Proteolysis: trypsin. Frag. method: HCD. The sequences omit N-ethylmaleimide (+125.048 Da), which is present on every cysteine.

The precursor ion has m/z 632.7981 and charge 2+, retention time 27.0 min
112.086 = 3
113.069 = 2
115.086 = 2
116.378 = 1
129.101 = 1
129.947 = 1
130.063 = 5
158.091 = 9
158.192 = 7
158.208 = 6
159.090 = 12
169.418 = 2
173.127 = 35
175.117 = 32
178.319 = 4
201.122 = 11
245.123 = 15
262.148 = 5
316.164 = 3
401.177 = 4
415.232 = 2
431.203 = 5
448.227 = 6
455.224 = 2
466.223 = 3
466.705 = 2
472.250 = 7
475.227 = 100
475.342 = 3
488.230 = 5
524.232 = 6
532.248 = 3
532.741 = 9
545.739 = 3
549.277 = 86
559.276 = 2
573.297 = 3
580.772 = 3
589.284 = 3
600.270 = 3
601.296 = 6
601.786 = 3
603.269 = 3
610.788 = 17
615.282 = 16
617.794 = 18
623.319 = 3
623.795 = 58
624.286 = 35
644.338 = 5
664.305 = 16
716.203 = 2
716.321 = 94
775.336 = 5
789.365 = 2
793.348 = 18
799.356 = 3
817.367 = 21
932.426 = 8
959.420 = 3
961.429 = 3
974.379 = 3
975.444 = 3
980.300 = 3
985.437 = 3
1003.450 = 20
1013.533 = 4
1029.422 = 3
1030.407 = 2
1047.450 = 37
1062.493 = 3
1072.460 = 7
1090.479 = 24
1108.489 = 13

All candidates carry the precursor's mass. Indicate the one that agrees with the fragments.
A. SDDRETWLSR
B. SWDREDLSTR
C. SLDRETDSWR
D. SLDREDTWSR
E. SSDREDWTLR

Candidate D.

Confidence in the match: 0.99
Ion assignments: 475.227 y7++ | 716.321 b6 | 549.277 y4 | 623.795 prec-H2O++ | 1047.450 y8-NH3 | 173.127 a2 | 624.286 prec-NH3++ | 175.117 y1 | 1090.479 b9 | 817.367 b7 | 1003.450 b8 | 793.348 y6 | 664.305 y5 | 245.123 y2-NH3 | 159.090 Imm-W | 201.122 b2 | 532.741 y8++ | 158.091 y1-NH3 | 932.426 y7-NH3 | 1072.460 b9-H2O | 472.250 b4 | 601.296 b5 | 524.232 y8-NH3++ | 448.227 y3 | 262.148 y2 | 775.336 y6-H2O | 431.203 y3-NH3 | 401.177 internal DRE | 112.086 Imm-R-NH3 | 589.284 y9++ | 799.356 b7-H2O | 466.223 y7-H2O++ | 573.297 a5 | 545.739 b9++ | 985.437 b8-H2O | 580.772 y9-NH3++ | 532.248 y4-NH3 | 455.224 b4-NH3